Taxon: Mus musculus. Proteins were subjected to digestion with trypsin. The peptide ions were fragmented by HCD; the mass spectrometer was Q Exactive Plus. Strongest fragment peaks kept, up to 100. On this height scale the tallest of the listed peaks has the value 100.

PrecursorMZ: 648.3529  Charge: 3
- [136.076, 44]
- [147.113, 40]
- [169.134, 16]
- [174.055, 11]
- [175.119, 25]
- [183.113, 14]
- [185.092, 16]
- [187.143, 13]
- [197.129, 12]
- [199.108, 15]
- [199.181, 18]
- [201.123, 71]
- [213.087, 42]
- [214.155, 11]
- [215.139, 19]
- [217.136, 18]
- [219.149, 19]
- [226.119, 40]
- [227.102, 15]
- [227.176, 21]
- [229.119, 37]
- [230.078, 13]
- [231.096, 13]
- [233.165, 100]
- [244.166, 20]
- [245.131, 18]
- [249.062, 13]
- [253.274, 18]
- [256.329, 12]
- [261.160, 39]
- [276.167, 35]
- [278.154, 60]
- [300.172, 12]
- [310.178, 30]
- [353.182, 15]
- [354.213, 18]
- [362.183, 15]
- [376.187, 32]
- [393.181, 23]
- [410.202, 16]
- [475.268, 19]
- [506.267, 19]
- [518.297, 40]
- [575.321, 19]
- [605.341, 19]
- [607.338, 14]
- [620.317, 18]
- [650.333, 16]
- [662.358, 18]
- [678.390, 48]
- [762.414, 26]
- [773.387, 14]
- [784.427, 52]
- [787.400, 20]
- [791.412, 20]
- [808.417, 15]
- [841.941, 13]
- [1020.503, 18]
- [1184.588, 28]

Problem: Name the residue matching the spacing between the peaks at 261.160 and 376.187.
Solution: The distance between the peaks is 115.027, which fits the residue mass of aspartate (D), 115.027.

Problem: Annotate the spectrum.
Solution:
- y1 +K, 147.113
- y2 +M, 278.154
- y3 +D, 393.181
- y4 +I, 506.267
- y6 +GV, 662.358
- y12++, 678.390
- y14++ +PD, 784.427
- y15++ +D, 841.941
- b2 +LF, 261.160
- b3 +D, 376.187
- y7-NH3, 773.387
- a2, 233.165
- int PQK, 354.213

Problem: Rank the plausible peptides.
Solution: LFDPDPQKVLQGVIDMK
Probability: 0.99

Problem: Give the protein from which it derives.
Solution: Armadillo repeat-containing protein 8 (Armc8, Q9DBR3), residues 28 to 44.

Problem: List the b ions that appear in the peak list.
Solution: b2 and b3.

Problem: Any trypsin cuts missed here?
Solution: The enzyme failed to cut after K8, giving a count of 1.